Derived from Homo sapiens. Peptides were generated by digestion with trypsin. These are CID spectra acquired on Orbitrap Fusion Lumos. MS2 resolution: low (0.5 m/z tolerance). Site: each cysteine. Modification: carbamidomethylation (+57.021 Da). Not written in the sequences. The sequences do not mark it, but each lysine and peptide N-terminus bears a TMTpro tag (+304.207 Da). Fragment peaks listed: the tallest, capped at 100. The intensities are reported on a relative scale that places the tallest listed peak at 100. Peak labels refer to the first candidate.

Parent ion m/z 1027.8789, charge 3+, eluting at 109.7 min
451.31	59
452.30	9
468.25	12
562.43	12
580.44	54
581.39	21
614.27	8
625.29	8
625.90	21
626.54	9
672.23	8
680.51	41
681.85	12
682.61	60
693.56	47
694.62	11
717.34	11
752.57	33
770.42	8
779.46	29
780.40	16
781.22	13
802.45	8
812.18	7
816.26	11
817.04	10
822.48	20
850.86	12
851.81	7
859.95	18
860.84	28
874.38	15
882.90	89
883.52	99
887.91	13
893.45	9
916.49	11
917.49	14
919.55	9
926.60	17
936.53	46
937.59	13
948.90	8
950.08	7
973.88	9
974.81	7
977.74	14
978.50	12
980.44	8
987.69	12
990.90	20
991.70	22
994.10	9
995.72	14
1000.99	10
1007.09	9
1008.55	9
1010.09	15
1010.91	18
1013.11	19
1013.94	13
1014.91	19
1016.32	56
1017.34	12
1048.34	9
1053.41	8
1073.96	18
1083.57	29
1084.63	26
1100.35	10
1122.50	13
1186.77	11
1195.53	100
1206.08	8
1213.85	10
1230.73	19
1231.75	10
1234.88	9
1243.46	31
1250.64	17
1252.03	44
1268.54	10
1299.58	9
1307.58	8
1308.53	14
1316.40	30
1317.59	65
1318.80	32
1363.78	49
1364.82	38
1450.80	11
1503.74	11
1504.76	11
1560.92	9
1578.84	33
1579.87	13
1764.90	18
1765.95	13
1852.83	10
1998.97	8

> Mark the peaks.
b(17)++ at 1195.53; b(12)++ at 882.90; y(8)+ at 1317.59; b(9)++ at 682.61; y(1)+ at 451.31; y(2)+ at 580.44; b(9)+ at 1363.78; y(3)+ at 693.56; y(5)+ at 936.53; b(18)++ at 1252.03; b(3)+ at 680.51; b(9)+ 13C at 1364.82; y(9)++ at 752.57; b(11)+ at 1578.84; b(19)++ at 1316.40; y(6)+ at 1083.57; b(4)+ at 779.46; y(4)+ at 822.48; y(7)+ at 1230.73; b(12)+ at 1764.90; y(11)++ at 859.95; b(13)++ at 926.60; b(8)+ at 1250.64; b(4)+ 13C at 780.40; b(13)-H2O++ at 917.49; b(11)+ 13C at 1579.87; y(5)+ 13C at 937.59; b(12)+ 13C at 1765.95; b(1)+ at 468.25; y(12)++ at 916.49; y(9)+ 13C at 1504.76; b(10)+ at 1450.80; y(9)+ at 1503.74; y(3)+ 13C at 694.62; y(7)+ 13C at 1231.75; b(6)+ at 1008.55; b(5)+ at 893.45; y(1)+ 13C at 452.30; y(13)++ at 980.44; b(14)+ at 1998.97

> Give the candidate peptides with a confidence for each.
YLVVNDNQISQWSFFNELEK (secure, 99%)

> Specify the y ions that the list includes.
y1, y2, y3, y4, y5, y6, y7, y8, y9, y11, y12 and y13.

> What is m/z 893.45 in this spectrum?
Peak m/z 893.45 -> b(5)+: the first 5 residues (YLVVN), charge 1+.

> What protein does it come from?
Tubulin-specific chaperone E (TBCE, Q15813), residues 311 to 330.

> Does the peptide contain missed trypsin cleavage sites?
None present.